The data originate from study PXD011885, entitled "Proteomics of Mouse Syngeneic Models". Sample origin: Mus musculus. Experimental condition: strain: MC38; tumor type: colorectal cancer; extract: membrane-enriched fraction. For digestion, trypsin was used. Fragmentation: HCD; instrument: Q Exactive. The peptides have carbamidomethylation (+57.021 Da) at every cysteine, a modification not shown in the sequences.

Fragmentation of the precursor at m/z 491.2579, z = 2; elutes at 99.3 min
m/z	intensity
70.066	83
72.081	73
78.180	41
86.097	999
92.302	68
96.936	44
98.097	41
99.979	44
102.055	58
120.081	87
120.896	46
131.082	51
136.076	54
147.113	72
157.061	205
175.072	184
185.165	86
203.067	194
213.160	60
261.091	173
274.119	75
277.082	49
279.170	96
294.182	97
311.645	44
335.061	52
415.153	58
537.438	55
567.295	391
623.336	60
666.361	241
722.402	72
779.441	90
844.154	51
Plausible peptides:
#1 SDLVSWFK: 99%
PTMs: none; Formula: C47H68N10O13; Calculated mass: 980.4967 Da; Intensity explained: 65%; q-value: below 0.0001; Taxon: Mus musculus; Observed mass: 980.501 Da; Residues the ladder does not order: S1-D2, S5-W6
Fragment ions: 72.081 is imm. V; 86.097 is imm. L/I; 120.081 is imm. F; 147.113 is y1; 175.072 is a2; 185.165 is internal LV-CO; 203.067 is b2; 213.160 is internal LV; 274.119 is internal SW; 294.182 is y2; 567.295 is y4; 666.361 is y5; 779.441 is y6